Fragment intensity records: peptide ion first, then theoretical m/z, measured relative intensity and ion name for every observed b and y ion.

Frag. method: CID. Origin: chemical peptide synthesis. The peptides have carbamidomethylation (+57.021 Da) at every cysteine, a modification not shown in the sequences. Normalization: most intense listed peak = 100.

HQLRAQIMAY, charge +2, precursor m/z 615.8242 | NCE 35
182.081   2 "y1"
253.118   4 "y2"
266.125   3 "b2"
303.677   1 "b5++"
367.706   6 "b6++"
379.209   1 "b3"
384.159   3 "y3"
424.248   25 "b7++"
483.265   1 "y8++"
489.769   50 "b8++"
497.243   1 "y4"
525.287   100 "b9++"
535.310   2 "b4"
547.295   1 "y9++"
606.347   15 "b5"
625.301   1 "y5"
696.339   1 "y6"
734.406   6 "b6"
847.490   14 "b7"
852.440   3 "y7"
965.524   13 "y8"
978.530   6 "b8"
1049.567   3 "b9"
1093.582   7 "y9"

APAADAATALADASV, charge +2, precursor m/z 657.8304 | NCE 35
205.118   19 "y2"
240.134   3 "b3"
276.155   7 "y3"
311.171   4 "b4"
391.182   25 "y4"
426.198   15 "b5"
462.219   63 "y5"
497.235   16 "b6"
568.273   32 "b7"
575.304   46 "y6"
646.341   17 "y7"
669.320   13 "b8"
740.357   53 "b9"
747.388   25 "y8"
818.425   11 "y9"
853.441   100 "b10"
889.463   4 "y10"
924.479   83 "b11"
1004.490   4 "y11"
1039.505   33 "b12"
1075.527   1 "y12"
1110.543   75 "b13"
1146.564   1 "y13"
1197.575   6 "b14"

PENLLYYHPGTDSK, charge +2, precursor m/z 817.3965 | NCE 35
234.145   2 "y2"
341.146   22 "b3"
349.172   2 "y3"
371.180   6 "y7++"
450.219   4 "y4"
454.230   17 "b4"
507.241   6 "y5"
534.243   1 "y9++"
564.280   3 "b9++"
567.314   17 "b5"
590.785   3 "y10++"
604.294   78 "y6"
643.314   3 "b11++"
647.327   2 "y11++"
700.828   7 "b12++"
704.349   24 "y12++"
730.377   20 "b6"
741.353   39 "y7"
744.344   5 "b13++"
768.870   10 "y13++"
893.440   10 "b7"
904.416   58 "y8"
1030.499   70 "b8"
1067.479   100 "y9"
1127.552   2 "b9"
1180.563   47 "y10"
1184.573   2 "b10"
1285.621   2 "b11"
1293.647   7 "y11"
1400.648   46 "b12"
1407.690   7 "y12"
1487.680   2 "b13"
1536.733   1 "y13"

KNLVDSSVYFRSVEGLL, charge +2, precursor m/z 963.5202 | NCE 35
302.207   1 "y3"
356.229   2 "b3"
422.232   1 "b8++"
431.250   1 "y4"
455.298   4 "b4"
530.318   1 "y5"
542.295   1 "y9++"
570.325   21 "b5"
577.298   1 "b10++"
617.350   1 "y6"
635.346   1 "y11++"
655.349   1 "b11++"
657.357   2 "b6"
698.865   2 "b12++"
736.375   1 "y13++"
744.389   4 "b7"
748.399   10 "b13++"
773.452   15 "y7"
812.920   22 "b14++"
841.431   14 "b15++"
842.451   4 "y15++"
843.457   12 "b8"
897.973   100 "b16++"
920.520   17 "y8"
1006.520   6 "b9"
1083.583   32 "y9"
1153.589   6 "b10"
1182.652   10 "y10"
1269.684   12 "y11"
1309.690   6 "b11"
1356.716   44 "y12"
1396.722   1 "b12"
1471.743   24 "y13"
1495.790   4 "b13"
1570.811   8 "y14"
1624.833   1 "b14"
1681.854   1 "b15"
1683.895   6 "y15"
1794.938   1 "b16"
1797.938   5 "y16"

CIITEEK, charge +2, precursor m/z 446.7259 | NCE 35
147.113   1 "y1"
274.122   32 "b2"
276.155   16 "y2"
310.169   3 "y5++"
387.206   10 "b3"
405.198   4 "y3"
488.254   3 "b4"
506.246   30 "y4"
617.296   5 "b5"
619.330   100 "y5"
732.414   2 "y6"
746.339   2 "b6"

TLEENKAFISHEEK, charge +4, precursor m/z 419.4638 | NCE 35
147.113   2 "y1"
203.103   1 "y3++"
210.434   1 "y5+++"
215.139   10 "b2"
248.129   1 "y6+++"
271.632   1 "y4++"
276.155   2 "y2"
297.152   1 "y7+++"
315.148   2 "y5++"
320.831   1 "y8+++"
344.182   1 "b3"
358.185   1 "b6++"
363.529   1 "y9+++"
371.690   2 "y6++"
401.544   14 "y10+++"
405.198   7 "y3"
424.219   1 "b11+++"
445.224   6 "y7++"
467.233   1 "b12+++"
467.237   1 "b8++"
473.224   2 "b4"
480.743   4 "y8++"
487.572   100 "y12+++"
510.247   5 "b13+++"
523.779   1 "b9++"
525.267   26 "y13+++"
542.257   1 "y4"
587.267   1 "b5"
601.812   2 "y10++"
629.289   3 "y5"
666.333   2 "y11++"
700.346   1 "b12++"
715.362   1 "b6"
730.854   1 "y12++"
742.373   1 "y6"
786.399   1 "b7"
787.396   1 "y13++"
889.441   1 "y7"
933.468   1 "b8"
960.479   1 "y8"

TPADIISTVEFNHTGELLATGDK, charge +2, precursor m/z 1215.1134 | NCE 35
385.172   7 "b4"
420.209   14 "y4"
491.246   24 "y5"
498.256   13 "b5"
571.296   1 "y11++"
604.330   16 "y6"
611.340   16 "b6"
628.318   1 "y12++"
698.372   6 "b7"
701.852   1 "y13++"
713.354   2 "b13++"
717.414   18 "y7"
766.373   2 "y14++"
792.389   1 "b15++"
799.420   4 "b8"
815.907   2 "y15++"
846.457   6 "y8"
856.910   1 "b16++"
866.431   2 "y16++"
898.488   9 "b9"
903.478   29 "y9"
909.947   18 "y17++"
913.452   3 "b17++"
966.489   9 "y18++"
969.994   3 "b18++"
1004.526   41 "y10"
1005.513   17 "b19++"
1027.531   15 "b10"
1084.547   3 "b21++"
1141.585   57 "y11"
1142.061   57 "b22++"
1255.628   48 "y12"
1288.642   6 "b12"
1402.696   61 "y13"
1425.701   20 "b13"
1526.749   20 "b14"
1531.739   100 "y14"
1583.770   5 "b15"
1630.807   36 "y15"
1712.813   21 "b16"
1731.855   31 "y16"
1818.887   66 "y17"
1825.897   21 "b17"
1931.971   22 "y18"
1938.981   32 "b18"

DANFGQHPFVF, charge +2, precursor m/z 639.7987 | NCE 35
187.071   1 "b2"
265.155   5 "y2"
301.114   7 "b3"
387.700   1 "y6++"
412.223   1 "y3"
416.211   1 "y7++"
434.191   1 "b8++"
448.183   11 "b4"
489.745   1 "y8++"
505.204   4 "b5"
507.725   5 "b9++"
509.276   14 "y4"
546.767   25 "y9++"
557.259   100 "b10++"
582.285   3 "y10++"
633.263   1 "b6"
646.335   2 "y5"
770.322   16 "b7"
774.393   4 "y6"
831.415   33 "y7"
867.374   1 "b8"
978.483   13 "y8"
1014.443   16 "b9"
1092.526   3 "y9"
1113.511   19 "b10"
1163.563   1 "y10"

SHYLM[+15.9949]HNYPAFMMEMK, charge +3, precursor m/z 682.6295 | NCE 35
204.102   1 "y3++"
225.098   18 "b2"
251.126   1 "b4++"
269.622   1 "y4++"
278.153   9 "y2"
335.142   1 "y5++"
388.162   9 "b3"
393.174   5 "b6++"
407.196   4 "y3"
444.195   2 "y7++"
450.195   36 "b7++"
492.721   21 "y8++"
501.246   6 "b4"
531.727   87 "b8++"
538.236   9 "y4"
574.253   5 "y9++"
580.253   8 "b9++"
615.772   8 "b10++"
631.274   3 "y10++"
648.281   11 "b5"
669.277   9 "y5"
689.306   5 "b11++"
699.804   7 "y11++"
754.826   10 "b12++"
773.321   7 "y12++"
785.340   7 "b6"
816.345   16 "y6"
820.346   7 "b13++"
829.864   17 "y13++"
884.868   30 "b14++"
887.382   43 "y7"
899.383   5 "b7"
911.395   85 "y14++"
950.388   5 "b15++"
979.925   1 "y15++"
984.435   100 "y8"
1062.446   15 "b8"
1147.498   12 "y9"
1159.499   1 "b9"
1230.536   1 "b10"
1261.541   2 "y10"
1377.604   1 "b11"
1398.600   1 "y11"
1508.645   1 "b12"
1545.636   1 "y12"
1639.685   1 "b13"

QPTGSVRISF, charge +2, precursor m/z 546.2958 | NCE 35
166.086   27 "y1"
226.119   2 "b2"
253.118   55 "y2"
311.190   2 "y5++"
327.166   3 "b3"
366.202   21 "y3"
383.216   1 "y7++"
384.188   1 "b4"
420.240   2 "b8++"
433.740   39 "y8++"
463.756   100 "b9++"
471.220   1 "b5"
482.267   4 "y9++"
522.303   81 "y4"
570.288   2 "b6"
621.372   47 "y5"
708.404   9 "y6"
726.389   1 "b7"
765.425   14 "y7"
839.473   1 "b8"
866.473   13 "y8"
926.505   7 "b9"
963.526   1 "y9"

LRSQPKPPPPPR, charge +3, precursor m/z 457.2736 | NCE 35
175.119   1 "y1"
179.116   1 "b3++"
185.116   1 "y3++"
233.642   12 "y4++"
243.145   2 "b4++"
270.192   5 "b2"
272.172   1 "y2"
282.169   23 "y5++"
291.672   6 "b5++"
330.695   100 "y6++"
355.719   15 "b6++"
357.224   3 "b3"
369.224   4 "y3"
394.742   1 "y7++"
404.245   35 "b7++"
443.269   2 "y8++"
452.772   1 "b8++"
466.277   23 "y4"
485.283   58 "b4"
501.298   1 "b9++"
507.298   1 "y9++"
549.825   1 "b10++"
550.814   2 "y10++"
563.330   38 "y5"
582.336   5 "b5"
598.351   3 "b11++"
628.865   1 "y11++"
660.383   80 "y6"
710.431   76 "b6"
788.478   1 "y7"
807.484   1 "b7"
885.531   1 "y8"
904.536   1 "b8"
1098.642   1 "b10"

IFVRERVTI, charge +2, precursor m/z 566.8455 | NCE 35
233.150   6 "y2"
261.160   3 "b2"
309.184   1 "y5++"
323.190   1 "b5++"
332.218   1 "y3"
360.228   1 "b3"
387.235   1 "y6++"
401.240   8 "b6++"
436.769   3 "y7++"
450.774   2 "b7++"
488.319   8 "y4"
501.298   3 "b8++"
510.303   100 "y8++"
516.329   2 "b4"
617.362   4 "y5"
645.372   4 "b5"
773.463   1 "y6"
801.473   1 "b6"
872.531   1 "y7"
900.541   1 "b7"
1001.589   1 "b8"
1019.600   1 "y8"

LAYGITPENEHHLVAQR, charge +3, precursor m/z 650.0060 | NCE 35
185.128   1 "b2"
237.145   1 "y4++"
303.178   3 "y2"
348.192   3 "b3"
362.217   1 "y6++"
374.215   1 "y3"
405.213   7 "b4"
430.746   1 "y7++"
473.283   3 "y4"
495.267   1 "y8++"
518.297   12 "b5"
552.289   2 "y9++"
586.367   3 "y5"
616.810   5 "y10++"
619.345   7 "b6"
665.337   51 "y11++"
681.826   1 "b12++"
715.860   100 "y12++"
716.398   100 "b7"
723.426   1 "y6"
738.367   1 "b13++"
772.402   20 "y13++"
787.902   1 "b14++"
800.913   53 "y14++"
823.420   1 "b15++"
845.440   1 "b8"
860.485   1 "y7"
882.445   72 "y15++"
887.450   1 "b16++"
917.963   8 "y16++"
959.483   1 "b9"
989.528   1 "y8"
1088.526   1 "b10"
1103.570   1 "y9"